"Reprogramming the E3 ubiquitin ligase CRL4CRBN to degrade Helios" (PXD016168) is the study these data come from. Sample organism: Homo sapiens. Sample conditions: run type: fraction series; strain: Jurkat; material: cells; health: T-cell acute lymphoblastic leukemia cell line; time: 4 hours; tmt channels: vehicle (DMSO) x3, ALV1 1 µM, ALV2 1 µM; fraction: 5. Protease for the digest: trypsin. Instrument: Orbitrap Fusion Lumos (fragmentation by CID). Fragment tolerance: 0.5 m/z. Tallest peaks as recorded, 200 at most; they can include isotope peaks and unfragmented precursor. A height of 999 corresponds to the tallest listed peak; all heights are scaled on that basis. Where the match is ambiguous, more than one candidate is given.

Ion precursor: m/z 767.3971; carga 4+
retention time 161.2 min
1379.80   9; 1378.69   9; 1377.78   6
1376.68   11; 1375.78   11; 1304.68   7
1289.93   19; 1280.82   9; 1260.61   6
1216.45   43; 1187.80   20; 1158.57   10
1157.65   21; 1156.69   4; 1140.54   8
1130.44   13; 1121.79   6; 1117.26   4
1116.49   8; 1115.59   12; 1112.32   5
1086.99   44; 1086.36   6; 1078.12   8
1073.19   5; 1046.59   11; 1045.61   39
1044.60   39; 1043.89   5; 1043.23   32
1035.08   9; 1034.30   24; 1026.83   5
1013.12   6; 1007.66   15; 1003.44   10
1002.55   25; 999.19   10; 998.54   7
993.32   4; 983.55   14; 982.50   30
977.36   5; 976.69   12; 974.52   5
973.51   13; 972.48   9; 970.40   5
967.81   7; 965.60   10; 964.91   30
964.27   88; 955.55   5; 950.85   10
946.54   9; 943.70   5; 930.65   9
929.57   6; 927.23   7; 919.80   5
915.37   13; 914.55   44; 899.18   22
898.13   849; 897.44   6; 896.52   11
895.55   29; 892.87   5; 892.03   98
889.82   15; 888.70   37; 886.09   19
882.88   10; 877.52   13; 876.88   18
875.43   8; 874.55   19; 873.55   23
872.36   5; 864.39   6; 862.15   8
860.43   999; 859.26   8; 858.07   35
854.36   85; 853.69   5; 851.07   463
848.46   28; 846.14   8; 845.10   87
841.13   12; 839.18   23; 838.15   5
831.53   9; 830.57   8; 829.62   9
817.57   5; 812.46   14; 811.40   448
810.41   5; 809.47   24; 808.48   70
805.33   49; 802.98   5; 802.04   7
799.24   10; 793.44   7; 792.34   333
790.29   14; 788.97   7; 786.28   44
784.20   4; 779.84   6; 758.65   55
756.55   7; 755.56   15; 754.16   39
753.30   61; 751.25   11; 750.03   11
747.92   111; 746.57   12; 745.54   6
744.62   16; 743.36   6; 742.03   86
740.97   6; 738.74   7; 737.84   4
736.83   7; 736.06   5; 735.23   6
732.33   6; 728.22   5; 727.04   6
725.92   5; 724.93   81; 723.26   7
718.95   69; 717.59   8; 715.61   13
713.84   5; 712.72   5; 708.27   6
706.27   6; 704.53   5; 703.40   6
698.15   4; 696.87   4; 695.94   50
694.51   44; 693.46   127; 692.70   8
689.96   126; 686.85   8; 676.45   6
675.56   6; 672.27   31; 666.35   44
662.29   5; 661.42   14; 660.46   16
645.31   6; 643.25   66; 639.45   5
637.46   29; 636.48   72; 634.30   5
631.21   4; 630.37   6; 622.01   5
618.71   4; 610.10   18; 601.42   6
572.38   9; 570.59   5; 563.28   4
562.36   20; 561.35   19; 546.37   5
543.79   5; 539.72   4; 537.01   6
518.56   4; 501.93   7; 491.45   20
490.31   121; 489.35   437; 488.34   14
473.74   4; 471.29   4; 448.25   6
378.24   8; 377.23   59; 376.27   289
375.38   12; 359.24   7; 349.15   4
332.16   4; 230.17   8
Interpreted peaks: 376.27 (y1 +K(tmt)), 489.35 (y2 +I), 636.48 (y3 +F), 693.46 (y4 +G), 895.55 (y6 +SD), 982.50 (y7 +S), 873.55 (b5), 1002.55 (b6 +E), 858.07 (b12^2), 914.55 (b13^2 +I), 964.27 (b14^2 +V), 1043.23 (b16^2 +SA), 724.93 (b17^3 +S), 1187.80 (b19^2 +SD), 792.34 (b19^3), 811.40 (b20^3 +G), 860.43 (b21^3 +F), 898.13 (b22^3 +I), 689.96 (b16-H2O^3), 747.92 (b18-H2O^3), 892.03 (b22-H2O^3), 854.36 (b21-H2O^3 or y14-H2O^2), 377.23 (y1+i), 490.31 (y2+i), 637.46 (y3+i), 694.51 (y4+i), 896.52 (y6+i), 983.55 (y7+i), 1003.44 (b6+i)
First choice: (tmt)-DM(ox)FSFEIPEHHVIVSASSDGFIK(tmt)
Probability: 99%
Elemental formula: C134[13C]8H214N30[15N]2O41S | Theoretical neutral mass: 3065.5574 Da | Precursor mass error: +0.6 ppm | Matched intensity: 63% | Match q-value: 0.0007 | Species: Homo sapiens | Order not fixed by the main ion series: D1-F5, I7-V12, S15-A16, S18-D19